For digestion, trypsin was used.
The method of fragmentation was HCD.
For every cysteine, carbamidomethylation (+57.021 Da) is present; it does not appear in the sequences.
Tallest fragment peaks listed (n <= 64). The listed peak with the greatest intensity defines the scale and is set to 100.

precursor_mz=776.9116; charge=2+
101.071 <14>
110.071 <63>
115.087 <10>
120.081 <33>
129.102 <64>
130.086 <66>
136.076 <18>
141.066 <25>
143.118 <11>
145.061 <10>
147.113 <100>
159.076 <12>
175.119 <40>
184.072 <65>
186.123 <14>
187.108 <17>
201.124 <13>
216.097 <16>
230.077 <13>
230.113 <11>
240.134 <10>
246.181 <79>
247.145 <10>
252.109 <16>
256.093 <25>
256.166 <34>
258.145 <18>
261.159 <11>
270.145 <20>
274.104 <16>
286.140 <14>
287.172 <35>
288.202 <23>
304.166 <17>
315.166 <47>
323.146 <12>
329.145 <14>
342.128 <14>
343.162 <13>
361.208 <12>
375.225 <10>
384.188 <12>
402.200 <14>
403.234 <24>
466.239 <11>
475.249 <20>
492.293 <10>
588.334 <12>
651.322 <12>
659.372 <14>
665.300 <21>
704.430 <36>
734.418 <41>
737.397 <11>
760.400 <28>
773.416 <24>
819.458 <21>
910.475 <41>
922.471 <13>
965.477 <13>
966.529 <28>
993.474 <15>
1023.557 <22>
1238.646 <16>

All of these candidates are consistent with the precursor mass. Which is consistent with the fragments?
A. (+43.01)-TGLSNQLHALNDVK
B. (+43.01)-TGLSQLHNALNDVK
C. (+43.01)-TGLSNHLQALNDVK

B: (+43.01)-TGLSQLHNALNDVK. Series b and y, matched ions: 11 for A, 14 for B and 11 for C.

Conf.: 0.99
Annotated peaks:
101.071: immonium Q
110.071: immonium H
129.102: y1-H2O+
130.086: y1-NH3+
145.061: b1+
147.113: y1+
184.072: b2-H2O+
201.124: internal LS
216.097: internal SQ
230.077: internal ND
240.134: internal GLS-H2O
246.181: y2+
252.109: internal HN
258.145: internal GLS
287.172: a3+
315.166: b3+
323.146: internal HNA
329.145: internal NDV
343.162: internal LND
361.208: y3+
384.188: b4-H2O+
402.200: b4+
466.239: internal SQLH
475.249: y4+
588.334: y5+
659.372: y6+
773.416: y7+
910.475: y8+
965.477: b9+
1023.557: y9+
1238.646: y11+